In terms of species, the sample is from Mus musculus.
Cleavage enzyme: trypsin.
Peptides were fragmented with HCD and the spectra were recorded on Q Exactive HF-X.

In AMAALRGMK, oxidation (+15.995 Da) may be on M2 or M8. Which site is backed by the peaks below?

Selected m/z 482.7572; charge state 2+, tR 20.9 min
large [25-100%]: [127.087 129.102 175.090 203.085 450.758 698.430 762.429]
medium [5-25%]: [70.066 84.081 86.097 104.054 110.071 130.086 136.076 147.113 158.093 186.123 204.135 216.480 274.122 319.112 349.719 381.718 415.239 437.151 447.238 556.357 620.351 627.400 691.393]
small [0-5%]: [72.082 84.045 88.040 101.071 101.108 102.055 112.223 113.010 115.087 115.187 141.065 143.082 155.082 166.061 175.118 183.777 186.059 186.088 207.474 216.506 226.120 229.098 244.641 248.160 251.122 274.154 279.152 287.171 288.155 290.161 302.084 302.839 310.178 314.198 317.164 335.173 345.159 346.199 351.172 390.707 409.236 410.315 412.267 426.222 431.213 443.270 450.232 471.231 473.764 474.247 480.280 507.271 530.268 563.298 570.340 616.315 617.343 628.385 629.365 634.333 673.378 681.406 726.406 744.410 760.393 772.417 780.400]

With the modification at M8, the peptide reads AMAALRGM(ox)K. b2 at 203.085, y7++ at 381.718 and y7 at 762.429 can be matched with the modification on M8, but not with it on M2.

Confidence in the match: 98%
Peak assignments: 175.090 a2 | 203.085 b2 | 129.102 y1-H2O | 762.429 y7 | 450.758 precursor-CH4SO++ | 698.430 y7-CH4SO | 84.081 immonium K-NH3 | 381.718 y7++ | 147.113 y1 | 274.122 b3 | 447.238 y8++ | 691.393 y6 | 349.719 y7-CH4SO++ | 130.086 y1-NH3 | 415.239 y8-CH4SO++ | 86.097 immonium L/I | 104.054 immonium M | 556.357 y5-CH4SO | 620.351 y5 | 346.199 y6++ | 345.159 b4 | 443.270 y4-CH4SO | 507.271 y4 | 474.247 precursor-NH3++ | 351.172 y3 | 101.108 immonium K | 287.171 y3-CH4SO | 317.164 a4 | 412.267 internal-AALR | 314.198 y6-CH4SO++ | 115.087 internal-AA-CO | 143.082 internal-AA